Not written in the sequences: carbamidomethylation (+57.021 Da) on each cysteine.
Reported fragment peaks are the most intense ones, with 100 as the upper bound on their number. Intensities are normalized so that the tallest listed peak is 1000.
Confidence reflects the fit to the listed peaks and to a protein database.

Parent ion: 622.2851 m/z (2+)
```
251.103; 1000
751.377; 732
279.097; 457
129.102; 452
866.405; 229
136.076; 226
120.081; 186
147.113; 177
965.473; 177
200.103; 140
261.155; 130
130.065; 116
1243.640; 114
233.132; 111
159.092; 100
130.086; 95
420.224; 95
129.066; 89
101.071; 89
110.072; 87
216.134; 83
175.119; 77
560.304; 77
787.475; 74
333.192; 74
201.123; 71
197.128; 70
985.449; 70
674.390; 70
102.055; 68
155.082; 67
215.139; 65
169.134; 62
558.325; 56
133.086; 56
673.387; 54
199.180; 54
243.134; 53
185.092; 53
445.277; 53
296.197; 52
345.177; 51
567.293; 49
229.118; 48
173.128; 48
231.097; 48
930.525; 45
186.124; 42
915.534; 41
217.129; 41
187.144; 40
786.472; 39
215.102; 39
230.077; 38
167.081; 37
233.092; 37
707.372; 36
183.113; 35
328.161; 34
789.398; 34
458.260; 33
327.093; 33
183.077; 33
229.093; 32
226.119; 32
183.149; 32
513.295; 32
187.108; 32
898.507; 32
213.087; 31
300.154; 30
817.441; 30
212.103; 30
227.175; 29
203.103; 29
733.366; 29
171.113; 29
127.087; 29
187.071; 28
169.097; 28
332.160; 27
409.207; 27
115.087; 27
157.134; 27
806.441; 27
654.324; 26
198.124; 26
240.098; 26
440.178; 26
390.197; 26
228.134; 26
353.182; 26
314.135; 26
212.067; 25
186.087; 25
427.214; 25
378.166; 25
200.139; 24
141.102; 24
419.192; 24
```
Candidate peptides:
1) DYVDPSFSWK | almost certain
PTMs: none
Elemental formula: C59H78N12O18
Theoretical neutral mass: 1242.5557 Da
Matched intensity: 54%
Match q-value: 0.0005
From protein: Probable rhamnose biosynthetic enzyme 1 (LOC104217794, A0A1U7VN86)
Protein positions: 236-245
Precursor neutral mass: 1242.556 Da
Residues the ladder does not order: D1-Y2
Matched peaks:
mz,ion
251.10,a2+
751.38,y6+
279.10,b2+
129.10,y1-H2O+
866.41,y7+
136.08,imm(Y)
120.08,imm(F)
147.11,y1+
965.47,y8+
159.09,imm(W)
130.09,y1-NH3+
420.22,y3+
333.19,y2+
185.09,internal PS
567.29,y4+
215.10,internal VD
167.08,internal PS-H2O
187.11,internal VD-CO
213.09,internal DP
733.37,y6-H2O+
332.16,internal PSF
654.32,y5+
378.17,b3+
419.19,internal PSFS

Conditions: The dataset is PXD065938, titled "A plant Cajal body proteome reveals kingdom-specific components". Biological source: Nicotiana benthamiana. Experimental condition: material: leaf; extract: streptavidin-enriched biotinylated proteins; treatment: biotin labelling; method: Q Exactive HF, top7; pooled peak list. Digest: trypsin. The software merged each recognised isotope cluster into one peak at charge 1.